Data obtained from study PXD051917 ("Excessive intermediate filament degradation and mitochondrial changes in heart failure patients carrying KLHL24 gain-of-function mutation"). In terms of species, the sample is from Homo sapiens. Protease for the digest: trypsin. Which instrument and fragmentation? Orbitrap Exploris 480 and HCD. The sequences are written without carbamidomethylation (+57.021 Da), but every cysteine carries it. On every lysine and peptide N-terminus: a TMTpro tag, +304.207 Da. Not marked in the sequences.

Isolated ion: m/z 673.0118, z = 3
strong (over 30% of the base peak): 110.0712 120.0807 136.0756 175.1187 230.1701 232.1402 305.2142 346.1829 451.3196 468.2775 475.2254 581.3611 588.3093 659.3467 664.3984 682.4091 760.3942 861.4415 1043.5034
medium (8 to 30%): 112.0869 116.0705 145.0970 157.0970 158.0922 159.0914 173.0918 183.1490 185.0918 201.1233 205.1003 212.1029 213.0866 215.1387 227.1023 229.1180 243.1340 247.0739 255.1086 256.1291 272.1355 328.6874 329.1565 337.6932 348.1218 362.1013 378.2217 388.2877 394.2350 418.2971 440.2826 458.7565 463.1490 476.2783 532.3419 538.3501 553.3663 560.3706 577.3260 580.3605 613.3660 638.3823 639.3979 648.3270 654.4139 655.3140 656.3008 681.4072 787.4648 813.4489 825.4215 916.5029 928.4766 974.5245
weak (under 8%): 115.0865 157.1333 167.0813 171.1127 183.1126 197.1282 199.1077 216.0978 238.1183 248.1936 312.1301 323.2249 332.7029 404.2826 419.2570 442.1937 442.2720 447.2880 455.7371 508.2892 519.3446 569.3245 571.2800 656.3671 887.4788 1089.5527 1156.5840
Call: YLTMDDLTTALEGNR (99%)
Precursor mass error: -1.1 ppm
Cleavages seen: 13 of 14
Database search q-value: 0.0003
Protein's organism: Homo sapiens
Observed mass: 2016.014 Da
Peak annotations:
112.0869 → immonium R-NH3
136.0756 → immonium Y
145.0970 → internal TA-CO
158.0922 → y1-NH3
173.0918 → internal TA
175.1187 → y1
197.1282 → internal LT-H2O
201.1233 → internal DL-CO
215.1387 → internal LT
229.1180 → internal DL
238.1183 → y4++
243.1340 → internal LE
247.0739 → internal MD
272.1355 → y2-NH3
305.2142 → whole tag
329.1565 → y3-NH3
346.1829 → y3
348.1218 → internal TMD
362.1013 → internal MDD
440.2826 → a1
463.1490 → internal TMDD
468.2775 → b1
475.2254 → y4
553.3663 → a2
571.2800 → y5-NH3
581.3611 → b2
588.3093 → y5
654.4139 → a3
659.3467 → y6
664.3984 → b3-H2O
682.4091 → b3
760.3942 → y7
813.4489 → b4
861.4415 → y8
928.4766 → b5
974.5245 → y9
1043.5034 → b6
1089.5527 → y10
1156.5840 → b7